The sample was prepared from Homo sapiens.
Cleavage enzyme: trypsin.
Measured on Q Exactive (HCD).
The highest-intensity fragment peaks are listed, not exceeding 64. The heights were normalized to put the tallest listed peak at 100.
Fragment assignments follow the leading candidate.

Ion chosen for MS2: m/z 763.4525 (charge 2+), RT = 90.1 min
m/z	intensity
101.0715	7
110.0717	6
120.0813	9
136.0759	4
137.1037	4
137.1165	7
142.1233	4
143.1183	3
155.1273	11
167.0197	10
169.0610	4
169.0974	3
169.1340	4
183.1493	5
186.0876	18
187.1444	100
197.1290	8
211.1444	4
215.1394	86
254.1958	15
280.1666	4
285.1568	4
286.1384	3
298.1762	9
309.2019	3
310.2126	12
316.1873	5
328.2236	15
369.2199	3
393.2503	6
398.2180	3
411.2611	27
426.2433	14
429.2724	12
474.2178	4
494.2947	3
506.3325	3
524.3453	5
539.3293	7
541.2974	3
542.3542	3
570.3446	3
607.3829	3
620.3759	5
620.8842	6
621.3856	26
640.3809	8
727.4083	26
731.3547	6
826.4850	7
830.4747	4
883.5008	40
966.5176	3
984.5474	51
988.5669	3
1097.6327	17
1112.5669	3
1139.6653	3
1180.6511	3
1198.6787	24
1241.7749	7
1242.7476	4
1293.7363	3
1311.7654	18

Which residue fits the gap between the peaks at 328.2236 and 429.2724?
The peaks are 101.0488 apart, matching threonine (T) with residue mass 101.0477.

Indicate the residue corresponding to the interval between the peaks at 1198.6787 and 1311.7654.
For a gap of 113.0867, the match is leucine or isoleucine (L/I), with residue mass 113.0841.

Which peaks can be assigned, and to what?
y1-H2O	137.1165
y1	155.1273
a2	187.1444
b2-H2O	197.1290
b2	215.1394
y2	254.1958
int(LGD)	286.1384
int(TLT-H2O)	298.1762
b3-H2O	310.2126
int(TLT)	316.1873
b3	328.2236
y3	369.2199
b4-H2O	411.2611
y4	426.2433
b4	429.2724
b5-H2O	524.3453
y5	539.3293
b5	542.3542
y6	640.3809
y7	727.4083
y8	826.4850
y9	883.5008
y10	984.5474
y11	1097.6327
b12-H2O	1139.6653
y12	1198.6787
y13	1311.7654

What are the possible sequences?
{"TILTLTGVSTLGDVK[+8.0142]": "99%"}

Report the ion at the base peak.
The annotation at m/z 187.1444 is a2, which stands for the first 2 residues (TI), charge 1+, minus CO.

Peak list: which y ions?
y1, y2, y3, y4, y5, y6, y7, y8, y9, y10, y11, y12 and y13.

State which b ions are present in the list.
b2, b3, b4 and b5.